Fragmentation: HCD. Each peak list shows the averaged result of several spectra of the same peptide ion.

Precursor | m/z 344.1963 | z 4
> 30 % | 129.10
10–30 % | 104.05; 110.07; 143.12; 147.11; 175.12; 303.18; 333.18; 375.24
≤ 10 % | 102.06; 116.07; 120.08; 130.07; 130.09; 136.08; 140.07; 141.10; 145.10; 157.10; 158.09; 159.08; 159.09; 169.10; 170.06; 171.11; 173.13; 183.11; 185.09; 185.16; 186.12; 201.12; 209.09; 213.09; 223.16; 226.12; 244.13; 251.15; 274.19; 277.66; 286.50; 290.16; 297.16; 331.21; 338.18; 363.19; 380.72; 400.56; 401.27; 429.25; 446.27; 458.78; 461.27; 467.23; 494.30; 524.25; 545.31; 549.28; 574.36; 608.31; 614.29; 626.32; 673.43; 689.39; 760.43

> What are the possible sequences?
GVETADKVLKGEK
Probability: 99%

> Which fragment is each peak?
immonium E = 102.06 | a2 = 129.10 | y1-NH3 = 130.09 | y1 = 147.11 | b2 = 157.10 | internal-KG = 186.12 | internal-DK = 244.13 | y3 = 333.18 | y7++ = 401.27 | y8++ = 458.78 | y4 = 461.27 | y9++ = 494.30 | y5 = 574.36 | y6 = 673.43